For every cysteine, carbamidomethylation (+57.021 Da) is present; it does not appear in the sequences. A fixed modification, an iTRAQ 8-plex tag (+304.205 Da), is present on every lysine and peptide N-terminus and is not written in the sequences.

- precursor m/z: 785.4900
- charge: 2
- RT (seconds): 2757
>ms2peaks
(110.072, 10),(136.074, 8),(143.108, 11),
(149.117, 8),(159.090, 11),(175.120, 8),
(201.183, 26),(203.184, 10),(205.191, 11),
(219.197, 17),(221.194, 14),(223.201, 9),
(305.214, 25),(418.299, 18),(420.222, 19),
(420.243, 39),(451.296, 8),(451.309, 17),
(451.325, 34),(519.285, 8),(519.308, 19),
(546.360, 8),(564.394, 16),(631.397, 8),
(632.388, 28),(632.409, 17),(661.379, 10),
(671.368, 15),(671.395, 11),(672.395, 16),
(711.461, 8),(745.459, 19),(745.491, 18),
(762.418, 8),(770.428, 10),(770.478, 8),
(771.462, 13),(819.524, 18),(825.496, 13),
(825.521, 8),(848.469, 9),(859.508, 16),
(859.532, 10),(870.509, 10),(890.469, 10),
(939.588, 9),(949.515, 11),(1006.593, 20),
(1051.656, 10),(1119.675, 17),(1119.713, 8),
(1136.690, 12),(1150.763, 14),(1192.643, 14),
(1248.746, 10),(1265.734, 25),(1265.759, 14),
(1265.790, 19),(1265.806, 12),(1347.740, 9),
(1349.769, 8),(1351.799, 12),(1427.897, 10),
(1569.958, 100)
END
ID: DVLINFLK
Certainty: 0.99
Molecular formula: C60[13C]14H124N16[15N]2O18; Monoisotopic mass: 1568.9751 Da; Explained intensity: 27%; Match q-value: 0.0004; Protein: N-acetylneuraminate lyase (NPL, A0ABI7WEC0)
Peaks accounted for: 305.214: tag ion, 420.243: b1, 451.325: y1, 519.308: b2, 564.394: y2, 632.388: b3, 711.461: y3, 745.491: b4, 825.521: y4, 859.508: b5, 1006.593: b6, 1119.675: b7, 1150.763: y7

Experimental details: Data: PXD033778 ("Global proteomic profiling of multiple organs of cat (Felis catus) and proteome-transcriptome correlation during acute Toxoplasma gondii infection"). Material from Felis catus was analysed. The enzyme used for digestion was trypsin. Run on TripleTOF 5600.